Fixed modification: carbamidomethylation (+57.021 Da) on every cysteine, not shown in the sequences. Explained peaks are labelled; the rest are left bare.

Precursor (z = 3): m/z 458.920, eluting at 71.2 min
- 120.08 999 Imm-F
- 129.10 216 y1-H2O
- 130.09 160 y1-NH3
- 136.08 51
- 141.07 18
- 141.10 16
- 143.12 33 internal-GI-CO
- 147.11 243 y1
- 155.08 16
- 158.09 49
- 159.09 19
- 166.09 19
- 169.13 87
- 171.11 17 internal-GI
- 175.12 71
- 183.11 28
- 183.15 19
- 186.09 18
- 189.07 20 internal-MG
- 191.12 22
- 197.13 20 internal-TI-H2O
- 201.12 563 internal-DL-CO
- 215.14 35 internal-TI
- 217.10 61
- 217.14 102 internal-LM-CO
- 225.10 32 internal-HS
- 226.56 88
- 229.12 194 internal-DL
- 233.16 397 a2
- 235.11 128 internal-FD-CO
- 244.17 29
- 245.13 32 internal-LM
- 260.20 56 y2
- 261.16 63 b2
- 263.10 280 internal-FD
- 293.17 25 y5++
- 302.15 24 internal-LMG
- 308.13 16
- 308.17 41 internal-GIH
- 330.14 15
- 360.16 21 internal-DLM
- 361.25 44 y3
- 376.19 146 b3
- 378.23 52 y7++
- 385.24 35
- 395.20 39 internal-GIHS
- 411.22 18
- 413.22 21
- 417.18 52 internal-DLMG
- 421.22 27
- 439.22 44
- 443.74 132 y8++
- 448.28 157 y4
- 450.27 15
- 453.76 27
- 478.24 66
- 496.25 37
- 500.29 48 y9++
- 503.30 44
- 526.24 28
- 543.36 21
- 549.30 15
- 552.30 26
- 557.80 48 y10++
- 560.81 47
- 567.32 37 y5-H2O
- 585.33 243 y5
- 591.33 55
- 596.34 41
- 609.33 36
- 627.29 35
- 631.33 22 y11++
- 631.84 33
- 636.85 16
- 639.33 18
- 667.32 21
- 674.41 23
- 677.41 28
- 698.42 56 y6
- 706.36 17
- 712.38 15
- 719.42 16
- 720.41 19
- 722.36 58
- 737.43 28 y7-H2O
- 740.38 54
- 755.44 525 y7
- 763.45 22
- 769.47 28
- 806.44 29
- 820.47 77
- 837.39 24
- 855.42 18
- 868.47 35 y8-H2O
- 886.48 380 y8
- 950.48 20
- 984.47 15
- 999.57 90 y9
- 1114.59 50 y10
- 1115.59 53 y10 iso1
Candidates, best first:
* IFDLMGIHSTIK (prob. 99%)
Mods: none; Elemental formula: C63H103N15O17S; Theoretical neutral mass: 1373.7377 Da; Source protein: PASTA domain-containing protein (Ferpe_1940, H9UEP6); Residues: 136-147; Taxon: Fervidobacterium pennivorans; Observed mass: 1373.738 Da

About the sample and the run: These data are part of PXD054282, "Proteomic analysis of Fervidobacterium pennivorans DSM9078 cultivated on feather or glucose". The sample analysed here came from Fervidobacterium pennivorans DSM 9078. Digest: trypsin. MS used: Orbitrap Exploris 480.